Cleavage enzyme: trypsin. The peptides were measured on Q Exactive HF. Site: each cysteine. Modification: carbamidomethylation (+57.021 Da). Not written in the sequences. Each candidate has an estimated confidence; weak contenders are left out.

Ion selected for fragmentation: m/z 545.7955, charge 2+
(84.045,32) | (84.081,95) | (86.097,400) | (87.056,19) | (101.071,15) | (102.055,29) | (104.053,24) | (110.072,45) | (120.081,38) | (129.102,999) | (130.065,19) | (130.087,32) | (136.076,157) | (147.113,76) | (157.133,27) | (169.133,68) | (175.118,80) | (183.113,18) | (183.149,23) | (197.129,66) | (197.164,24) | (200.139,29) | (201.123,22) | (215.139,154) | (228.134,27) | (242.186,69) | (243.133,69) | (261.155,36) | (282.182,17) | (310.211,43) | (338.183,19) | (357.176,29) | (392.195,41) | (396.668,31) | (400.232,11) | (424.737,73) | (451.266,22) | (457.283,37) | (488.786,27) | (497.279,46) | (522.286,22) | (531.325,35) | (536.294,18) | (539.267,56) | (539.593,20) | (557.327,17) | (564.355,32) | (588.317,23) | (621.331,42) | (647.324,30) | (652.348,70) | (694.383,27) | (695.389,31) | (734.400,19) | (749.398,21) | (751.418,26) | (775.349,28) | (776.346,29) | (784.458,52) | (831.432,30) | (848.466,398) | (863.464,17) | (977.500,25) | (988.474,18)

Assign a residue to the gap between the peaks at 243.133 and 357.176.
Gap 114.043: asparagine (N), residue mass 114.043.

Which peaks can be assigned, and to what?
147.113 y1 +K; 621.331 y5; 734.400 y6 +I; 848.466 y7 +N; 424.737 y7^2; 977.500 y8 +E; 243.133 b2 +LE; 357.176 b3 +N; 129.102 y1-18; 130.087 y1-17; 557.327 y5-64; 784.458 y7-64; 831.432 y7-17; 215.139 a2; 84.045 immonium E-18; 84.081 immonium K-17; 86.097 immonium L/I; 87.056 immonium N; 102.055 immonium E; 104.053 immonium M

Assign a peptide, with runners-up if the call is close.
LENIEM(+15.99)VVK (99%)

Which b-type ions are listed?
b2 and b3.

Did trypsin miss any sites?
No site was missed.